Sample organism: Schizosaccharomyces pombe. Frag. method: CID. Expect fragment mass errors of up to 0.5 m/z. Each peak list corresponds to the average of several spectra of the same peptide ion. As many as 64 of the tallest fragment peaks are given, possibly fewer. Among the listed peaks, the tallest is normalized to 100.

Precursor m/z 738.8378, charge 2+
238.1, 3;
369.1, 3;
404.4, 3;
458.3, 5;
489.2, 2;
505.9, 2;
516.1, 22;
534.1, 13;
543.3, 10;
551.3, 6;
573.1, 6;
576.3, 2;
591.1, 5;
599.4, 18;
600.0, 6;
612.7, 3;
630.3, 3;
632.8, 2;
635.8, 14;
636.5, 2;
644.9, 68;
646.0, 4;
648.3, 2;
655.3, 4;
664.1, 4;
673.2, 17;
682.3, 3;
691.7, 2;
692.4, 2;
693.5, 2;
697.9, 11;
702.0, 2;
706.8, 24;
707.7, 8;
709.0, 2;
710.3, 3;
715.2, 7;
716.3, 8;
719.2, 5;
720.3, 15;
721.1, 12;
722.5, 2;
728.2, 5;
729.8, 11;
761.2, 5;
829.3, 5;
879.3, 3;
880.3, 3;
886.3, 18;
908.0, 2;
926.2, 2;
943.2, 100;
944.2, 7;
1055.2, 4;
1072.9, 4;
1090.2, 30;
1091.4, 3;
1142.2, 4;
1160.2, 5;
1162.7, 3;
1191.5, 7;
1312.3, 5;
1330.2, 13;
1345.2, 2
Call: MGPTFGGMM[Oxidation]FSGIK
Estimated probability: 65%
Could also be: MGPTFGGM[Oxidation]MFSGIK, 35%
These differ only in where the modification sits.
From protein: Thiamine thiazole synthase (thi2, P40998)
Annotation (first sequence): y5 = 551.3; y7 = 829.3; y8 = 886.3; y9 = 943.2; y10 = 1090.2; y11 = 1191.5; y12²⁺ = 644.9; y13²⁺ = 673.2; b5 = 534.1; b6 = 591.1; b7 = 648.3; b11 = 1160.2; b13 = 1330.2; y12-H2O²⁺ = 635.8; b4-H2O = 369.1; b5-H2O = 516.1; b6-H2O = 573.1; b8-H2O = 761.2; b10-H2O = 1055.2; b11-H2O = 1142.2; b13-H2O = 1312.3; prec-H2O²⁺ = 729.8; y9 13C = 944.2